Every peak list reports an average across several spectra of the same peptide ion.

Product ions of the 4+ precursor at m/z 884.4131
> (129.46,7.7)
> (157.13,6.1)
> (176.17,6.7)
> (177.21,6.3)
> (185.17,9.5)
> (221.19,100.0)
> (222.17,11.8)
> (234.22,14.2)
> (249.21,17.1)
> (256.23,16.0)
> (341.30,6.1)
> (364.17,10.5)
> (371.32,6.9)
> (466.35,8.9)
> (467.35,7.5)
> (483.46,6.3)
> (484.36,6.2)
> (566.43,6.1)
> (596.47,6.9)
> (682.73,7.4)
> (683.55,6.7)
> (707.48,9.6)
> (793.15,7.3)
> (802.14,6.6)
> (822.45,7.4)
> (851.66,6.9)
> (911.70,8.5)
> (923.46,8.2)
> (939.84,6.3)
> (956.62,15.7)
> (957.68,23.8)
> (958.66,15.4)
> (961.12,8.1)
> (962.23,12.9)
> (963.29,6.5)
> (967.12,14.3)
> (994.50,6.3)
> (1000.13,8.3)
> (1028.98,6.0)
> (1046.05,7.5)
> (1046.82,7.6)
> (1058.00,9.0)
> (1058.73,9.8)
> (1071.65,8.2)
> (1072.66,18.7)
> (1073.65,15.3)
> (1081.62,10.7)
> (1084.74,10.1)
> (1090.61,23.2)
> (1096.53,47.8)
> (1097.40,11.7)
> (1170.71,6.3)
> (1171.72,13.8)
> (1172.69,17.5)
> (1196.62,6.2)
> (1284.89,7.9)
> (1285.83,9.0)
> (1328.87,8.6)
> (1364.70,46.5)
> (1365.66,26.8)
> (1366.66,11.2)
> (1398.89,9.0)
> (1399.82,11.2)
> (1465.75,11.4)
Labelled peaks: 234.22 is y2, 707.48 is y6, 822.45 is y7, 1081.62 is y9, 1364.70 is y11, 1465.75 is y12, 802.14 is y13²⁺, 1046.05 is y17²⁺, 1328.87 is y22²⁺, 1000.13 is y25³⁺, 1028.98 is y26³⁺, 1096.53 is y28³⁺, 249.21 is b2, 364.17 is b3, 221.19 is a2, 967.12 is b17²⁺ or y24³⁺, 1365.66 is y11 isotope
Candidate: TFDSSVLESHQNVFLEVHTPWC(cam)VDC(cam)EAISK, 0.99
PTMs: carbamidomethylation on C22 and carbamidomethylation on C25; Formula: C155H232N40O51S2; Bonds covered: 13 of 29

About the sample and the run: Derived from Zea mays. Fragmentation technique: HCD. The fragment scans are low resolution (about ±0.5 m/z).